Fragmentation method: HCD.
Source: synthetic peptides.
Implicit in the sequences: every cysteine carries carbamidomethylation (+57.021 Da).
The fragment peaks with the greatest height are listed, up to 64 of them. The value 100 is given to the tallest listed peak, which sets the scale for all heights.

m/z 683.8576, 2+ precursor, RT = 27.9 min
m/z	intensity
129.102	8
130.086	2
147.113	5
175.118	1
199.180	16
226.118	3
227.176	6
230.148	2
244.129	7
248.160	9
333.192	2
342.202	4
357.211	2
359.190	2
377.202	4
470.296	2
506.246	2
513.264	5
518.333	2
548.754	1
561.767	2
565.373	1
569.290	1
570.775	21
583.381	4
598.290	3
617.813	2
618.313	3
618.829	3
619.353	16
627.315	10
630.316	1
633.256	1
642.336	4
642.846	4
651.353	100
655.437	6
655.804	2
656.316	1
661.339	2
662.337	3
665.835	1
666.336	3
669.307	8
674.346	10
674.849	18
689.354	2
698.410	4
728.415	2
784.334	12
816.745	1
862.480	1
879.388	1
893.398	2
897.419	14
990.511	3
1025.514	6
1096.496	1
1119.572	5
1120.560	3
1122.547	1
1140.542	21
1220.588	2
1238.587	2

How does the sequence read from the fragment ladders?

The precursor has m/z 683.8576 and charge 2+, which gives a neutral mass of 1365.701 Da.

The y series is read from the C-terminus and starts from water plus a proton (19.018):
y1 147.113: +128.095 = K
y2 248.160: +101.047 = T
y3 377.202: +129.042 = E
y4 506.246: +129.044 = E
y5 669.307: +163.061 = Y
y6 784.334: +115.027 = D
y7 897.419: +113.085 = L/I
y8 1025.514: +128.095 = K
y9 1140.542: +115.028 = D
MH+ exceeds the last y ion by 226.17, corresponding to a mass that would fit L/I + L/I

In the b series, reading runs from the N-terminus and begins at a proton (1.007):
b2 227.176: +226.169 = a mass that would fit L/I + L/I
b3 342.202: +115.026 = D
b4 470.296: +128.094 = K
b5 583.381: +113.085 = L/I
b6 698.410: +115.029 = D
b8 990.511: +292.101 = a gap that may be E + Y (this step gives no order)
Taking water and the last b ion from MH+ leaves 358.19 = unidentified residues

So far the sequence reads <226.169>DKLDYEETK, with masses in place of the unread parts. Any L could be I.

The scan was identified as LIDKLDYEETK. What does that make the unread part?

Gap 226.169 -> LI (226.168)
Calculated mass 1365.703 Da; observed 1365.701 Da.

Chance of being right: 0.99
Fragment matches:
- 147.113: y1 +K
- 248.160: y2 +T
- 377.202: y3 +E
- 506.246: y4 +E
- 669.307: y5 +Y
- 784.334: y6 +D
- 897.419: y7 +L
- 1025.514: y8 +K
- 513.264: y8^2
- 1140.542: y9 +D
- 570.775: y9^2
- 627.315: y10^2 +I
- 227.176: b2 +LI
- 342.202: b3 +D
- 470.296: b4 +K
- 583.381: b5 +L
- 698.410: b6 +D
- 990.511: b8 +YE
- 129.102: y1-18
- 130.086: y1-17
- 230.148: y2-18
- 359.190: y3-18
- 561.767: y9-18^2
- 618.313: y10-18^2
- 565.373: b5-18
- 199.180: a2
- 674.849: precursor-18^2
- 244.129: internal DK
- 357.211: internal IDK